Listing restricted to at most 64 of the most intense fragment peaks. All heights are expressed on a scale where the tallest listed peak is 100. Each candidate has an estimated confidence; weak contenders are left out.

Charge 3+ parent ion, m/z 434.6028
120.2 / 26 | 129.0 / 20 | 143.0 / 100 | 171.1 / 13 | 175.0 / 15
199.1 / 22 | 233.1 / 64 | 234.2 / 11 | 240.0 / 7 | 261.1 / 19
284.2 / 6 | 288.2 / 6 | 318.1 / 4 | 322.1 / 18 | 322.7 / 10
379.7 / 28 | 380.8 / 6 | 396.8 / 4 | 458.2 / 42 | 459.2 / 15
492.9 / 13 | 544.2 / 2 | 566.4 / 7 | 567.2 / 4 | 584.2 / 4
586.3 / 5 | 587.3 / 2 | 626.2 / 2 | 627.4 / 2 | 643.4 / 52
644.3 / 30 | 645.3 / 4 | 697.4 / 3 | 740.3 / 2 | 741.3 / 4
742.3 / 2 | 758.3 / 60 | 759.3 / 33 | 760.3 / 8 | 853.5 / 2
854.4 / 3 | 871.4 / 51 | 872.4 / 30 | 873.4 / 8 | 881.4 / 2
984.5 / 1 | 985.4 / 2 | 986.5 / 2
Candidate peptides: {"GLFIIDGKGILR": "99%"}
Chemical formula: C61H104N16O15
Theoretical neutral mass: 1300.7867 Da
Error: -0.1 ppm
Intensity explained: 69%
Cleavages seen: 9 of 11
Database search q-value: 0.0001
Observed mass: 1300.787 Da
Marked peaks: {"175.0": "y1", "288.2": "y2", "458.2": "y4", "586.3": "y5", "643.4": "y6", "322.1": "y6 2+", "758.3": "y7", "379.7": "y7 2+", "871.4": "y8", "984.5": "y9", "492.9": "y9 2+", "566.4": "y10 2+", "171.1": "b2", "318.1": "b3", "544.2": "b5", "740.3": "y7-H2O", "741.3": "y7-NH3", "853.5": "y8-H2O", "854.4": "y8-NH3", "143.0": "a2", "120.2": "imm. F", "459.2": "y4 iso1", "587.3": "y5 iso1", "742.3": "y7-NH3 iso1", "759.3": "y7 iso1", "872.4": "y8 iso1"}

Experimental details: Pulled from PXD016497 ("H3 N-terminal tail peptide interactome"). Taxon: Xenopus laevis. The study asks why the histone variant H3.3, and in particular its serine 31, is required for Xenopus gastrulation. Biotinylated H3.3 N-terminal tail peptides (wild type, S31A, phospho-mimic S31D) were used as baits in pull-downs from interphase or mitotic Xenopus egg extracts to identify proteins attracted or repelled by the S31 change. The sample: material: egg extract; extract: biotinylated H3.3 N-terminal tail peptide pull-down, streptavidin beads. Peptides were generated by digestion with trypsin. Mass spectrometer: Orbitrap Fusion. Fragmentation method: HCD. Fragment tolerance: 0.5 m/z.